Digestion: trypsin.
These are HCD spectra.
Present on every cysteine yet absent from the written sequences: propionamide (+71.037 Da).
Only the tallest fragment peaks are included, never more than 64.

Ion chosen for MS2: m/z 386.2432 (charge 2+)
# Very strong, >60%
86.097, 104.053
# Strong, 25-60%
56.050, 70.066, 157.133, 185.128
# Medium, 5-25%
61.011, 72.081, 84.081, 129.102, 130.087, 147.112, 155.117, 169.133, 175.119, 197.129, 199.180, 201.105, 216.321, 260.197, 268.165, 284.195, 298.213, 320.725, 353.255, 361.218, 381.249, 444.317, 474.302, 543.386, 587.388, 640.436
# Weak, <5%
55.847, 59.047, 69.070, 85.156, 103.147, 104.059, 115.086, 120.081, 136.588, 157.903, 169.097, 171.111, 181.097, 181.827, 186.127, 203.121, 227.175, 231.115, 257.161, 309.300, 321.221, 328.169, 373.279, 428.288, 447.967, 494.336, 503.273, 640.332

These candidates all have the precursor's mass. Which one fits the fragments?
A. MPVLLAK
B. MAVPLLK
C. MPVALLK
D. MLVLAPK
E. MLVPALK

C: MPVALLK.

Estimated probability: 99%
Assigned peaks: imm(P) = 70.066, imm(V) = 72.081, imm(K-NH3) = 84.081, imm(L/I) = 86.097, imm(M) = 104.053, y1-H2O = 129.102, y1-NH3 = 130.087, y1 = 147.112, int AL-CO = 157.133, int PV-CO = 169.133, int VA = 171.111, int AL = 185.128, int PV = 197.129, int LL-CO = 199.180, a2 = 201.105, int LL = 227.175, y2 = 260.197, int PVA = 268.165, int VAL = 284.195, int ALL = 298.213, y6^2+ = 320.725, b3 = 328.169, y3 = 373.279, int PVAL = 381.249, y4 = 444.317, int PVALL = 494.336, y5 = 543.386, y6 = 640.436